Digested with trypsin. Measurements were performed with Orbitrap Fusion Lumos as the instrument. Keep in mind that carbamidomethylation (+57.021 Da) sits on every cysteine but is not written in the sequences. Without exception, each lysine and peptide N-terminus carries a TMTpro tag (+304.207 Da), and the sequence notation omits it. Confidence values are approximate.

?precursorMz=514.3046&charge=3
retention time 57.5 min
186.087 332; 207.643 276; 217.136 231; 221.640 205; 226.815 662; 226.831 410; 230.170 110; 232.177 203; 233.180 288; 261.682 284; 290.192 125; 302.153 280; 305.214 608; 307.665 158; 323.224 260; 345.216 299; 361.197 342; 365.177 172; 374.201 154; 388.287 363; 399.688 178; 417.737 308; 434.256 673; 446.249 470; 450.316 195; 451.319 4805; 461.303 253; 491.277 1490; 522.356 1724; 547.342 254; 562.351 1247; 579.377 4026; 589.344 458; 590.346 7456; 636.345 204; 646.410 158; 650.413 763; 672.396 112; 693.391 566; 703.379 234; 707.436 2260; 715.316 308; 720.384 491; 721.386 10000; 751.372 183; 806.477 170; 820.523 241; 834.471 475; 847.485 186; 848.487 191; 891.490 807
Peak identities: 451.319 y1 +K | 522.356 y2 +A | 261.682 y2^2 | 579.377 y3 +G | 290.192 y3^2 | 650.413 y4 +A | 707.436 y5 +G | 820.523 y6 +I | 434.256 b1 +E | 491.277 b2 +G | 590.346 b3 +V | 721.386 b4 +M | 834.471 b5 +I | 891.490 b6 +G | 703.379 b4-H2O | 562.351 a3 | 693.391 a4 | 806.477 a5 | 186.087 GAG internal | 302.153 MIG internal | 305.214 tag ion
Best candidate: EGVMIGAGAK [99%]
Precursor error: -1.3 ppm; Share of listed intensity explained: 83%; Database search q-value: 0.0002; Precursor neutral mass: 1539.892 Da; Stretches of unproven order: none